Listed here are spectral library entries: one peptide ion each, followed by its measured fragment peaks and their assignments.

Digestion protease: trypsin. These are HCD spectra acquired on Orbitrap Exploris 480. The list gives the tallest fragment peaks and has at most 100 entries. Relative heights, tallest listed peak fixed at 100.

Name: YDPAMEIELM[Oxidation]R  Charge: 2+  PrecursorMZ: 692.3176
120.081	11	?
129.065	2	?
129.102	10	?
130.086	3	?
136.062	3	?
136.076	67	immonium Y
136.573	2	?
141.102	74	int PA-CO
147.113	4	?
155.082	5	?
158.092	7	y1-NH3
169.097	100	int PA
173.128	4	?
175.090	4	?
175.119	38	y1
185.092	6	int DP-CO
186.123	5	?
187.144	9	?
199.070	3	?
201.124	4	?
207.113	6	?
213.087	9	int DP
214.118	3	?
215.139	7	int EI-CO
218.375	3	?
221.128	3	?
228.961	8	?
228.996	11	?
229.119	3	?
233.093	24	?
243.135	4	int EI
251.103	30	a2
254.149	7	?
258.155	4	y2-CH4SO
261.091	8	b2-H2O
265.117	4	?
266.114	4	?
279.097	22	b2
284.123	23	int DPA
288.203	5	?
300.137	21	int PAM
321.156	4	?
322.153	6	y2
337.186	6	?
338.182	4	?
355.199	5	?
371.241	7	y3-CH4SO
376.149	6	b3
401.183	7	?
422.201	6	?
429.179	29	b4-H2O
435.241	15	y3
447.187	7	b4
449.252	3	?
469.230	4	y7++
490.267	5	?
500.283	20	y4-CH4SO
509.236	3	?
521.272	24	y9-CH4SO++
535.285	4	?
542.267	5	int PAMEI
544.277	3	y9-H2O++
553.272	58	y9++
564.284	33	y4
578.222	5	b5
580.312	4	?
613.367	31	y5-CH4SO
632.340	9	?
648.345	9	?
674.364	11	?
675.348	26	?
677.366	43	y5
707.264	3	b6
724.399	3	?
727.386	5	?
742.411	45	y6-CH4SO
758.313	4	?
788.390	8	y6-H2O
806.407	56	y6
828.427	8	?
873.451	77	y7-CH4SO
937.447	76	y7
941.478	3	?
944.487	52	y8-CH4SO
959.450	3	?
971.459	4	?
985.438	3	?
1008.483	54	y8
1018.457	4	?
1023.521	3	?
1041.538	51	y9-CH4SO
1088.519	3	y9-NH3
1105.538	26	y9
1156.579	5	?
1220.554	3	y10
Conf.: very strong

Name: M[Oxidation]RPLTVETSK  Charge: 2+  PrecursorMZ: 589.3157
129.102	25	y1-H2O
129.114	1	immonium R
130.086	12	y1-NH3
147.113	27	y1
147.127	1	?
171.077	2	int TS-H2O
175.119	2	?
189.088	1	int TS
195.077	1	?
198.125	2	?
199.108	1	?
212.104	1	?
213.087	2	?
213.123	2	?
216.134	8	y2-H2O
223.119	6	?
228.960	1	?
228.994	2	?
229.118	1	int VE
234.145	27	y2
240.146	5	b2-CH4SO
287.117	3	b2-NH3
291.168	1	?
299.169	1	?
304.143	4	b2
312.154	1	?
317.184	2	y3-H2O
335.192	20	y3
348.699	2	b6-H2O++
422.223	3	b7++
422.730	1	?
437.750	1	y8++
440.749	2	?
446.219	4	y4-H2O
463.744	2	b8-H2O++
464.239	7	y4
472.749	3	b8++
507.260	2	b9-H2O++
514.279	2	b4
522.283	1	?
526.292	2	?
534.805	2	?
535.303	4	?
539.309	1	?
539.804	2	?
540.304	2	int PLTVE
543.804	19	?
548.313	9	?
548.808	8	?
549.302	1	?
551.333	2	b5-CH4SO
557.199	2	?
557.316	100	prec-CH4SO++
558.309	2	?
563.305	3	y5
567.303	1	?
571.302	4	?
571.810	1	?
572.271	1	?
580.309	11	prec-H2O++
581.803	2	?
597.317	3	b5-H2O
615.330	10	b5
622.407	2	?
650.401	5	b6-CH4SO
664.353	2	y6
670.374	1	?
686.397	4	?
714.396	13	b6
751.451	3	?
752.417	2	?
779.440	14	b7-CH4SO
815.444	3	a7
836.458	3	?
843.440	22	b7
852.487	4	?
856.474	2	y8-H2O
862.481	2	?
874.489	14	y8
880.492	8	b8-CH4SO
900.472	2	?
916.497	3	a8
917.475	2	?
926.468	4	b8-H2O
927.488	1	?
939.522	4	?
940.512	2	?
944.485	10	b8
949.512	2	?
950.498	1	?
967.521	7	b9-CH4SO
984.544	1	?
985.532	3	?
986.521	2	?
1003.536	3	?
1013.521	2	b9-H2O
1031.517	6	b9
1048.548	1	?
1049.540	2	?
Conf.: very strong